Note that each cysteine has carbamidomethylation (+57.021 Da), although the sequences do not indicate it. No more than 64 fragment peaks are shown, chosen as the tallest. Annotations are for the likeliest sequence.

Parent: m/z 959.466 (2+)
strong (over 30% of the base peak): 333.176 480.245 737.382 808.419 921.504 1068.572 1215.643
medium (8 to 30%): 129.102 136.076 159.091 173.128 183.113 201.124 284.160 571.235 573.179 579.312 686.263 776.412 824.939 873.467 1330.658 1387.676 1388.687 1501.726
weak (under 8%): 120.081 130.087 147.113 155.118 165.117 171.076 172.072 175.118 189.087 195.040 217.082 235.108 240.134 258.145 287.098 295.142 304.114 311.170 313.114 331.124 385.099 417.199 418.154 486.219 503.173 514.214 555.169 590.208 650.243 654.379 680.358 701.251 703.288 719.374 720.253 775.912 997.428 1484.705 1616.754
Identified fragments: Imm-F (120.08); y1-H2O (129.10); y1-NH3 (130.09); y1 (147.11); int(ST-H2O) (171.08); int(NG) (172.07); int(TV-CO) (173.13); int(TV-H2O) (183.11); int(ST) (189.09); int(TV) (201.12); y2-H2O (258.15); int(NGD) (287.10); int(FF) (295.14); y3 (333.18); b4 (417.20); y4 (480.25); b5-NH3 (514.21); b6-NH3 (571.24); y5 (579.31); y6 (680.36); b7-NH3 (686.26); b7 (703.29); y7-H2O (719.37); y7 (737.38); y8 (808.42); y9 (921.50); b9 (997.43); y10 (1068.57); y11 (1215.64); y12 (1330.66); y13 (1387.68); y13 isotope (1388.69); y14-NH3 (1484.71); y14 (1501.73)
Putative IDs: {"VSTENGDFFIAGTVFGEK": 0.90, "VTSENGDFFIAGTVFGEK": 0.10}
Modifications: none
Calculated monoisotopic mass: 1916.9156 Da
Cleavages seen: 13 of 17
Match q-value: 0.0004
Measured neutral mass: 1916.917 Da
Order taken from the database: V1-E4, G16-E17

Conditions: Conditions of this sample: organism: microbial mat metagenome (Epsilon- and Gammaproteobacteria); material: filamentous microbial biofilm; setting: shallow-water marine gas vent, about 3 m depth; extract: total protein, Laemmli buffer and urea, in-gel trypsin digest; method: label-free nanoLC-MS/MS, C18, Q Exactive HF, data-dependent acquisition. The protease here was trypsin.